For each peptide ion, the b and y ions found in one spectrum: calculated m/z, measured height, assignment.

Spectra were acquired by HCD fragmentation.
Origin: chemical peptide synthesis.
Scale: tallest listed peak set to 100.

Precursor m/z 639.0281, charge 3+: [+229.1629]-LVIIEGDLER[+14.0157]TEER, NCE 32
{175.12, 38} "y1"
{304.16, 84} "y2"
{343.25, 19} "b1"
{352.69, 20} "y5(2+)"
{417.21, 1} "y6(2+)"
{433.20, 2} "y3"
{442.32, 19} "b2"
{473.75, 100} "y7(2+)"
{531.26, 2} "y8(2+)"
{534.25, 7} "y4"
{555.41, 29} "b3"
{559.78, 36} "y9(2+)"
{668.49, 17} "b4"
{680.84, 5} "y11(2+)"
{691.42, 3} "b10(2+)"
{737.38, 9} "y12(2+)"
{741.94, 2} "b11(2+)"
{786.92, 15} "y13(2+)"
{797.53, 10} "b5"
{806.46, 58} "b12(2+)"
{854.55, 2} "b6"
{870.98, 22} "b13(2+)"
{969.58, 23} "b7"
{1082.67, 1} "b8"

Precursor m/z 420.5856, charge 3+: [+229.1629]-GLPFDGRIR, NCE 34
{175.12, 8} "y1"
{251.17, 100} "y4(2+)"
{287.19, 6} "b1"
{288.20, 4} "y2"
{308.68, 2} "y5(2+)"
{400.28, 37} "b2"
{430.74, 10} "y7(2+)"
{486.78, 5} "b7(2+)"
{487.28, 4} "y8(2+)"
{501.33, 2} "y4"
{543.32, 1} "b8(2+)"
{644.40, 2} "b4"
{759.42, 11} "b5"

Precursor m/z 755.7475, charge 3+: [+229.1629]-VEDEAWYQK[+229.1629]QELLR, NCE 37
{175.12, 100} "y1"
{288.20, 13} "y2"
{329.24, 55} "b1"
{401.29, 36} "y3"
{458.28, 32} "b2"
{508.33, 9} "y6(2+)"
{530.33, 13} "y4"
{572.36, 11} "y7(2+)"
{573.31, 99} "b3"
{653.89, 15} "y8(2+)"
{658.39, 18} "y5"
{702.35, 67} "b4"
{746.93, 41} "y9(2+)"
{773.39, 94} "b5"
{782.45, 28} "y10(2+)"
{804.43, 18} "b9(2+)"
{846.97, 60} "y11(2+)"
{868.46, 33} "b10(2+)"
{904.48, 18} "y12(2+)"
{932.98, 56} "b11(2+)"
{959.47, 45} "b6"
{969.00, 42} "y13(2+)"
{989.52, 25} "b12(2+)"
{1015.65, 15} "y6"
{1122.53, 21} "b7"
{1143.70, 15} "y7"
{1250.59, 12} "b8"
{1306.77, 29} "y8"

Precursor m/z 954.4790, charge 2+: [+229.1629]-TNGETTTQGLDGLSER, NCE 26
{175.12, 9} "y1"
{304.16, 1} "y2"
{331.22, 6} "b1"
{391.19, 1} "y3"
{445.26, 3} "b2"
{561.30, 100} "y5"
{631.32, 8} "b4"
{676.33, 14} "y6"
{732.37, 2} "b5"
{789.41, 1} "y7"
{833.42, 2} "b6"
{846.43, 3} "y8"
{934.47, 3} "b7"
{1062.53, 4} "b8"
{1075.54, 1} "y10"
{1119.55, 2} "b9"
{1232.63, 6} "b10"
{1277.63, 2} "y12"
{1347.66, 28} "b11"

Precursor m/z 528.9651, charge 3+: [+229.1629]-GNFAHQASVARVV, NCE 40
{118.09, 1} "y1"
{217.15, 2} "y2"
{287.19, 3} "b1"
{378.70, 16} "b5(2+)"
{401.23, 32} "b2"
{415.25, 1} "y8(2+)"
{442.73, 15} "b6(2+)"
{444.29, 12} "y4"
{478.25, 4} "b7(2+)"
{483.78, 2} "y9(2+)"
{519.30, 1} "y10(2+)"
{521.77, 3} "b8(2+)"
{543.36, 8} "y5"
{548.30, 71} "b3"
{606.82, 1} "b10(2+)"
{619.34, 100} "b4"
{630.39, 29} "y6"
{701.43, 47} "y7"
{756.40, 9} "b5"
{829.49, 31} "y8"
{966.55, 5} "y9"

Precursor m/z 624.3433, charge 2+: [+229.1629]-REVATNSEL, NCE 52
{132.10, 100} "y1"
{343.21, 38} "b4(2+)"
{386.27, 73} "b1"
{393.74, 30} "b5(2+)"
{450.76, 56} "b6(2+)"
{494.27, 5} "b7(2+)"
{515.31, 55} "b2"
{614.38, 42} "b3"
{685.42, 38} "b4"
{786.47, 17} "b5"
{900.51, 23} "b6"

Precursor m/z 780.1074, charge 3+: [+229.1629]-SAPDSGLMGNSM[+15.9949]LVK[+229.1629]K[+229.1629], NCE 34
{317.20, 56} "b1"
{367.27, 11} "y2(2+)"
{376.28, 67} "y1"
{388.24, 100} "b2"
{416.80, 11} "y3(2+)"
{473.35, 22} "y4(2+)"
{590.38, 11} "y6(2+)"
{600.32, 89} "b4"
{675.91, 22} "y8(2+)"
{687.35, 11} "b5"
{733.53, 44} "y2"
{741.43, 11} "y9(2+)"
{744.37, 44} "b6"
{832.60, 33} "y3"
{857.46, 44} "b7"
{870.00, 22} "y12(2+)"
{976.04, 22} "y14(2+)"
{988.50, 22} "b8"
{1045.52, 11} "b9"

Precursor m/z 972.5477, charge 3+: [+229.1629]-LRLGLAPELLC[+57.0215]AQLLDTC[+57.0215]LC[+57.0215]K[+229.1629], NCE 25
{376.28, 20} "y1"
{536.31, 40} "y2"
{649.39, 20} "y3"
{653.43, 20} "b10(2+)"
{733.44, 20} "b11(2+)"
{768.96, 40} "b12(2+)"
{809.42, 40} "y4"
{832.99, 80} "b13(2+)"
{889.53, 100} "b14(2+)"
{910.47, 40} "y5"
{946.07, 80} "b15(2+)"
{1003.59, 60} "b16(2+)"
{1025.50, 80} "y6"
{1054.11, 20} "b17(2+)"
{1138.58, 60} "y7"
{1251.66, 20} "y8"

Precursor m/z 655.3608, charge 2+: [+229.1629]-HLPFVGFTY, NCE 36
{182.08, 14} "y1"
{283.13, 21} "y2"
{362.72, 25} "b4(2+)"
{367.23, 40} "b1"
{412.26, 5} "b5(2+)"
{440.77, 14} "b6(2+)"
{480.31, 100} "b2"
{577.37, 4} "b3"
{724.43, 33} "b4"
{823.50, 10} "b5"
{880.52, 23} "b6"
{1027.59, 2} "b7"

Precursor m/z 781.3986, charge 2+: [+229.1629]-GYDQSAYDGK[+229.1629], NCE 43
{287.19, 30} "b1"
{376.28, 13} "y1"
{433.30, 92} "y2"
{450.26, 16} "b2"
{548.32, 14} "y3"
{565.28, 100} "b3"
{693.34, 20} "b4"
{711.39, 12} "y4"
{780.37, 23} "b5"
{782.42, 8} "y5"
{851.41, 17} "b6"
{869.46, 9} "y6"
{997.52, 7} "y7"
{1014.47, 6} "b7"
{1112.54, 4} "y8"
{1129.50, 16} "b8"

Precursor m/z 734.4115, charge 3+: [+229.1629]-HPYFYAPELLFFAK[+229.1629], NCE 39
{232.64, 1} "b2(2+)"
{314.18, 27} "b3(2+)"
{367.23, 100} "b1"
{376.28, 73} "y1"
{387.71, 48} "b4(2+)"
{447.31, 88} "y2"
{464.28, 6} "b2"
{469.24, 33} "b5(2+)"
{504.76, 31} "b6(2+)"
{553.29, 3} "b7(2+)"
{594.38, 86} "y3"
{617.81, 14} "b8(2+)"
{627.35, 32} "b3"
{674.35, 1} "b9(2+)"
{741.45, 65} "y4"
{774.41, 52} "b4"
{854.53, 18} "y5"
{937.48, 47} "b5"
{967.62, 4} "y6"
{1008.51, 70} "b6"
{1193.71, 6} "y8"
{1234.61, 17} "b8"
{1347.69, 5} "b9"